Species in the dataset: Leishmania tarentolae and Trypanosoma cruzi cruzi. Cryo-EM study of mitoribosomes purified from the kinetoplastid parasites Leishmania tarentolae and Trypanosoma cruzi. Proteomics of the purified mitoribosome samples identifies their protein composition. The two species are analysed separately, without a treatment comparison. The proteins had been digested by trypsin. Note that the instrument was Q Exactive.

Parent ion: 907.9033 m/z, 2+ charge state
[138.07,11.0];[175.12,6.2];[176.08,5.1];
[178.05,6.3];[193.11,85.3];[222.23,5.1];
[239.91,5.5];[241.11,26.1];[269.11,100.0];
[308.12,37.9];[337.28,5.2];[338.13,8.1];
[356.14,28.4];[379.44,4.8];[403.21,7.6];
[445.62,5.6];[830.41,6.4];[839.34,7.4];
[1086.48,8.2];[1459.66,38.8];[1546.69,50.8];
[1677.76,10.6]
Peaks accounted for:
* 175.12 = y1
* 241.11 = a2
* 269.11 = b2
* 338.13 = b3-H2O
* 356.14 = b3
* 403.21 = y3
* 1459.66 = y12
* 1546.69 = y13
Leading candidate: HMSPEFNTFTGYPMR (probable)
Mods: none; Calculated mass: 1813.7916 Da; Error: +0.2 ppm; Intensity explained: 57%; Cleavages seen: 4 of 14; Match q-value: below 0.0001; Measured neutral mass: 1813.792 Da